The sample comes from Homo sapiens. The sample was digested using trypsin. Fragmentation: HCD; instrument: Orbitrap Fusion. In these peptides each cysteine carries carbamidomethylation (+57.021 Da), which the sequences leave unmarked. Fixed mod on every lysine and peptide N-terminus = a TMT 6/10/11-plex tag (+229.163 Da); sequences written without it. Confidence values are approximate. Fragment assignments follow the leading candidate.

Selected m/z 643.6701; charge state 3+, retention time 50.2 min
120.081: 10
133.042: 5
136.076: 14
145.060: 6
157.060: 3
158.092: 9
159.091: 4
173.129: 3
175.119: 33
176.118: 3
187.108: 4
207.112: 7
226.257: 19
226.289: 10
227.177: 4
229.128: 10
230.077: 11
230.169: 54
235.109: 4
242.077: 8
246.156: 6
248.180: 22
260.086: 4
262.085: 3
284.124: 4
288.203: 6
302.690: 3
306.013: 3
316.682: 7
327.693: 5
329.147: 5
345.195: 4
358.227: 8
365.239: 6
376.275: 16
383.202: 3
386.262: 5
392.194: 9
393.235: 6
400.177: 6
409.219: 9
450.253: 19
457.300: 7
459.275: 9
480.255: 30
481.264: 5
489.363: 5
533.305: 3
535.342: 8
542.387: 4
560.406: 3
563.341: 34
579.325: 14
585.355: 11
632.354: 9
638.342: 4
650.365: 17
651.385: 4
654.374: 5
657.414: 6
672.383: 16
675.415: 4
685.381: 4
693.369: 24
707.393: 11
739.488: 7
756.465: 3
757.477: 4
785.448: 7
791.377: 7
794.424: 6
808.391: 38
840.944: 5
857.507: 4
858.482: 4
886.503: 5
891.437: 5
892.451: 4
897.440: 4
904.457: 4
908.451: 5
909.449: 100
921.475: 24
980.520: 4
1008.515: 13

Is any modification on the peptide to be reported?
Nope.

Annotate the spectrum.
{"y1": 175.119, "y2": 246.156, "y3": 409.219, "y4": 480.255, "y5": 579.325, "y6": 693.369, "y7": 808.391, "y8": 921.475, "b1": 393.235, "b2": 450.253, "b3": 563.341, "b4": 650.365, "b5": 707.393, "b6": 794.424, "b7": 909.449, "b8": 1008.515, "y1-NH3": 158.092, "y2-NH3": 229.128, "y3-NH3": 392.194, "y7-NH3": 791.377, "y8-NH3": 904.457, "b4-H2O": 632.354, "b7-H2O": 891.437, "a1": 365.239, "a3": 535.342, "a8": 980.520, "internal SG": 145.060, "internal AY-CO": 207.112, "internal DN": 230.077, "internal AY": 235.109, "internal GSD-H2O": 242.077, "internal GSD": 260.086, "internal DNV": 329.147, "imm Y": 136.076, "intact tag": 230.169}

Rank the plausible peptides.
YGLSGSDVLDNVAYAR
Posterior probability: 99%

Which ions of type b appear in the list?
b1, b2, b3, b4, b5, b6, b7 and b8.